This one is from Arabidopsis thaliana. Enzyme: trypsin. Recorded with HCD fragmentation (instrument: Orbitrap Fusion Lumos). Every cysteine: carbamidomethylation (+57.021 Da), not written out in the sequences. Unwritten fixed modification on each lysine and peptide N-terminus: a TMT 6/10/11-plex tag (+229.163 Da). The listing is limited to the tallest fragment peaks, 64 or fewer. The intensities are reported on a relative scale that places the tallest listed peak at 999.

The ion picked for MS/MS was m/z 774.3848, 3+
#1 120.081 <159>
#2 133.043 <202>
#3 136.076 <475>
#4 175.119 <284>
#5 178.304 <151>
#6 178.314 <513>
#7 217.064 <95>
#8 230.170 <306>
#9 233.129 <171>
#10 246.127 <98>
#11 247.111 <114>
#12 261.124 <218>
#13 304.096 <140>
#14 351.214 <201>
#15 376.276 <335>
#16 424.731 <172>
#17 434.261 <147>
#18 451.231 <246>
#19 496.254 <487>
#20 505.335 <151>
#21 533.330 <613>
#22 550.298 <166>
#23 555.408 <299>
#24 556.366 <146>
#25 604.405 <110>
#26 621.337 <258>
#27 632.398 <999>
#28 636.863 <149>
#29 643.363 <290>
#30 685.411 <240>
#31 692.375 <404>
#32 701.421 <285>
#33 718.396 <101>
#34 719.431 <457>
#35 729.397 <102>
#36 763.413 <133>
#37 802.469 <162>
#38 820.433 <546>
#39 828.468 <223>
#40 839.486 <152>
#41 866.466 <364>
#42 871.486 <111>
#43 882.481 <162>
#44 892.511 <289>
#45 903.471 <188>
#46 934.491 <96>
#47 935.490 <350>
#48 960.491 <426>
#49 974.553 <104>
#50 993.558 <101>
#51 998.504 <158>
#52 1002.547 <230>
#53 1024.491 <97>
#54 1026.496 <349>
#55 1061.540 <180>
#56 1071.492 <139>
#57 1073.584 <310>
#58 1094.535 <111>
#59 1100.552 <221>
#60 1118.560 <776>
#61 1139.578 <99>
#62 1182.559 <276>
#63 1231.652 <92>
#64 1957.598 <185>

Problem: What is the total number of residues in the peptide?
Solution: The peptide has 20 residues.

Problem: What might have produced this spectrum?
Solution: FGVVSM[+15.9949]CIGTGM[+15.9949]GAAAVFER (confident)

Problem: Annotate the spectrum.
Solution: F immonium at 120.081, C(cam) immonium at 133.043, y1 at 175.119, tag ion at 230.170, b2 at 434.261, y3 at 451.231, a3 at 505.335, b3 at 533.330, y4 at 550.298, a4 at 604.405, y5 at 621.337, b4 at 632.398, y6 at 692.375, b5-H2O at 701.421, b5 at 719.431, y7 at 763.413, b6-CH4SO at 802.469, y8 at 820.433, b6 at 866.466, y9-CH4SO at 903.471, y10-CH4SO at 960.491, a7 at 998.504, y10 at 1024.491, b7 at 1026.496, y11-CH4SO at 1061.540, y12-CH4SO at 1118.560, b8 at 1139.578, y12 at 1182.559, y13-CH4SO at 1231.652

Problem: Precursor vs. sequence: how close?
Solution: That is an error of +4.7 ppm, since the calculated m/z is 774.3812.